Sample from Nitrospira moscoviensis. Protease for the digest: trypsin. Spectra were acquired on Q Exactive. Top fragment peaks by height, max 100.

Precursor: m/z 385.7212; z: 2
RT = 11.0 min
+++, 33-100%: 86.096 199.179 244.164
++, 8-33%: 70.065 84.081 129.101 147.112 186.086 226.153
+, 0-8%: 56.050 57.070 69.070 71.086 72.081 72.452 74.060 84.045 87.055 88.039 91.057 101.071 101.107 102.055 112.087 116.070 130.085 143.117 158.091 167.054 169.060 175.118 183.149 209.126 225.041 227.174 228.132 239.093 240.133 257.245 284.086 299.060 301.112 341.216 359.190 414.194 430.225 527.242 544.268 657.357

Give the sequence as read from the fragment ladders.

Neutral precursor mass: 769.428 Da, from m/z 385.7212 at charge 2+.

y series, C-terminal end first, starting from the mass of water plus a proton (19.018):
y1 147.112: +128.094 = K
y2 244.164: +97.052 = P
y3 359.190: +115.026 = D
y4 430.225: +71.035 = A
y5 544.268: +114.043 = N
y6 657.357: +113.089 = L/I
The gap from the last y ion to the whole peptide (MH+) is 113.08, which corresponds to L/I

b series, read from the N-terminus, beginning at a proton (1.007):
b2 227.174: +226.167 = a mass that would fit L/I + L/I
b3 341.216: +114.042 = N

The matched peptide is LINADPK, calculated mass 769.433 Da. The mass differences alone cannot distinguish L from I.

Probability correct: 0.99
Assignments: 70.065 [imm(P)], 84.081 [imm(K-NH3)], 86.096 [imm(L/I)], 87.055 [imm(N)], 88.039 [imm(D)], 101.107 [imm(K)], 129.101 [y1-H2O], 130.085 [y1-NH3], 147.112 [y1], 158.091 [internal NA-CO], 186.086 [internal NA], 199.179 [a2], 226.153 [y2-H2O], 227.174 [b2], 228.132 [internal IN], 244.164 [y2], 301.112 [internal NAD], 341.216 [b3], 359.190 [y3], 414.194 [internal INAD], 430.225 [y4], 527.242 [y5-NH3], 544.268 [y5], 657.357 [y6]